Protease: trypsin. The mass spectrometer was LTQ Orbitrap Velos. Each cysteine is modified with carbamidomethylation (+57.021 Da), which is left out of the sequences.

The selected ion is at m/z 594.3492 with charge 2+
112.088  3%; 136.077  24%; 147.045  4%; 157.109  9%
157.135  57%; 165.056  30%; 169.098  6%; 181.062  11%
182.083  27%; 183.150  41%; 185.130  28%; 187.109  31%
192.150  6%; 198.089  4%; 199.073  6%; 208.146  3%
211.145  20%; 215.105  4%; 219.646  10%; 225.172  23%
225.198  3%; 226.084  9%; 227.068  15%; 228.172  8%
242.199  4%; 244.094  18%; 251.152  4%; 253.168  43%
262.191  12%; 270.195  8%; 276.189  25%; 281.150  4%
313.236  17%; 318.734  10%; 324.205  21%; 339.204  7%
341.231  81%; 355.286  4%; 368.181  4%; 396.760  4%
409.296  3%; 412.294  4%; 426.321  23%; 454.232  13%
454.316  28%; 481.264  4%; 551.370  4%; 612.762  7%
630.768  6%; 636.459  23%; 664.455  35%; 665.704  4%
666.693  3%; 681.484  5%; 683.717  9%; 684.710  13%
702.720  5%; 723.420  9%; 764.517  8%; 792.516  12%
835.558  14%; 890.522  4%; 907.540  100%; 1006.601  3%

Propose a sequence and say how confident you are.
ALRLPLQDVY, probability 0.99

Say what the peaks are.
112.088 is R-NH3 immonium, 136.077 is Y immonium, 157.135 is a2, 182.083 is y1, 183.150 is internal LP-CO, 185.130 is b2, 187.109 is internal DV-CO, 211.145 is internal LP, 215.105 is internal DV, 242.199 is internal LR-CO, 244.094 is internal QD, 270.195 is internal LR, 276.189 is b5++, 281.150 is y2, 313.236 is a3, 324.205 is b3-NH3, 339.204 is internal PLQ, 341.231 is b3, 396.760 is b7++, 426.321 is a4, 454.232 is internal PLQD, 454.316 is b4, 551.370 is b5, 636.459 is a6, 664.455 is b6, 764.517 is a7, 792.516 is b7, 890.522 is b8-NH3, 907.540 is b8, 1006.601 is b9

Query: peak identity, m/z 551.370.
m/z 551.370 is b5: the first 5 residues (ALRLP), charge 1+.

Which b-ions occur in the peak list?
b2, b3, b4, b5, b6, b7, b8 and b9.